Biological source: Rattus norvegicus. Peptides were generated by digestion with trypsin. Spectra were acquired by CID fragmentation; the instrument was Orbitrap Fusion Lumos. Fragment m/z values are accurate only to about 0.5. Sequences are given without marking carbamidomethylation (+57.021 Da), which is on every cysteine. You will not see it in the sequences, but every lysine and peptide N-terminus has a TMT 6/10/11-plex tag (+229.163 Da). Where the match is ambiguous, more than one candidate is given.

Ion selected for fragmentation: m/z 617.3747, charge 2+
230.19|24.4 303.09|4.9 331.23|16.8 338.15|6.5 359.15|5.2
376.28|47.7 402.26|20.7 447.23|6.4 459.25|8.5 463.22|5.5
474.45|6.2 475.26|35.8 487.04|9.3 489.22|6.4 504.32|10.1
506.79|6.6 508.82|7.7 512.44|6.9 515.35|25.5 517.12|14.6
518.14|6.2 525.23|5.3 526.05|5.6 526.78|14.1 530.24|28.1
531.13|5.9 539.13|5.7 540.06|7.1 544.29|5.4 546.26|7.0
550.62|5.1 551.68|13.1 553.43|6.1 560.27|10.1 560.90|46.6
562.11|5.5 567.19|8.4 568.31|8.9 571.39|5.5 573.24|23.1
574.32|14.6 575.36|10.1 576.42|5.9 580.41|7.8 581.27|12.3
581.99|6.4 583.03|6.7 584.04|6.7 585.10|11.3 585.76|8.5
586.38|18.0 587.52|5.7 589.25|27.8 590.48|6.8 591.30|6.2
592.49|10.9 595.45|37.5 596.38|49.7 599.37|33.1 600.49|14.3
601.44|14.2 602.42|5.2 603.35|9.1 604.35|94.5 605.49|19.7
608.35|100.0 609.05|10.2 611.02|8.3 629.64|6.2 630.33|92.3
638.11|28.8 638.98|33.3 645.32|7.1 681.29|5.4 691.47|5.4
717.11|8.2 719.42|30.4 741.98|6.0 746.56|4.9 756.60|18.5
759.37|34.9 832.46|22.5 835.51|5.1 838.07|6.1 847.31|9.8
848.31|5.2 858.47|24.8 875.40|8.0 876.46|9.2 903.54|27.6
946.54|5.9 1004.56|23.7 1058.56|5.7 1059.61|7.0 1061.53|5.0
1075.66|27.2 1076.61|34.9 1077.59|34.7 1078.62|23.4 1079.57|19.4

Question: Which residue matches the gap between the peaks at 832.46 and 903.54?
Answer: Subtraction gives 71.08, which matches the residue mass of alanine (A) (71.04).

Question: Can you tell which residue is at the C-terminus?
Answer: K = lysine.

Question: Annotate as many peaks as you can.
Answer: y1 +K at 376.28; y2 +V at 475.26; y3 +E at 604.35; y4 +D at 719.42; y5 +L at 832.46; y6 +A at 903.54; b1 +T at 331.23; b2 +A at 402.26; b3 +L at 515.35; b4 +D at 630.33; b5 +E at 759.37; b6 +V at 858.47; y1-NH3 at 359.15; y3-H2O at 586.38; precursor-H2O^2 at 608.35; y3-H2O 13C at 587.52; y3 13C at 605.49

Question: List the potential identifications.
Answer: TALDEVK
Match probability: 99%

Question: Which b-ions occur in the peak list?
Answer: b1, b2, b3, b4, b5 and b6.

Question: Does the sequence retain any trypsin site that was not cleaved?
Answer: Missed sites: 0.

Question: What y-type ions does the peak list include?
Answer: y1, y2, y3, y4, y5 and y6.